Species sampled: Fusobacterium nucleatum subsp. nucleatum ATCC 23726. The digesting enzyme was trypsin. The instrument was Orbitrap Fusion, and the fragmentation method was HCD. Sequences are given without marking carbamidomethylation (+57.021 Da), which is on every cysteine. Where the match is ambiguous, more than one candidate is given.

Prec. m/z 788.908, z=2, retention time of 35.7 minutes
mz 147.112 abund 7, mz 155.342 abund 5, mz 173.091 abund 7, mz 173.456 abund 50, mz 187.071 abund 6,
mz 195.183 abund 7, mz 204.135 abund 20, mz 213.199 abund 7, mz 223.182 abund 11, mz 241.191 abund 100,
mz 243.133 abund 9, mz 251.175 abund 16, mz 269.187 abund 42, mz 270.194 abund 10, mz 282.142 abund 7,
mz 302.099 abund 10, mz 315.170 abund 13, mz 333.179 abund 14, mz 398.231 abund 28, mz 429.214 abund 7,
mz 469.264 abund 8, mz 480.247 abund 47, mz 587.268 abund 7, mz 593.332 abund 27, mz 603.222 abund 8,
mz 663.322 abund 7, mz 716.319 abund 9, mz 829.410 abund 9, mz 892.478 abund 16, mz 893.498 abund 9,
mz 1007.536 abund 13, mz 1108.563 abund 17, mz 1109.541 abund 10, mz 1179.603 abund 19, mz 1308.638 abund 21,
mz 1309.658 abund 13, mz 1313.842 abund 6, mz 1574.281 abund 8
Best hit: (ac)-LLEATDGEIIFEGK - 40%; alternatively (ac)-LLEATDGEILFEGK - 40%
The sequence fits with Ile and with Leu.
Neutral mass: 1575.801 Da
Assignments, taking the likeliest candidate:
* 147.112 = y(1)
* 173.091 = internal-AT
* 187.071 = internal-GE
* 204.135 = y(2)
* 241.191 = a(2)
* 243.133 = internal-LE
* 251.175 = b(2)-H2O
* 269.187 = b(2)
* 302.099 = internal-DGE
* 315.170 = y(3)-H2O
* 333.179 = y(3)
* 398.231 = b(3)
* 469.264 = b(4)
* 480.247 = y(4)
* 593.332 = y(5)
* 892.478 = y(8)
* 1108.563 = y(10)
* 1179.603 = y(11)
* 1308.638 = y(12)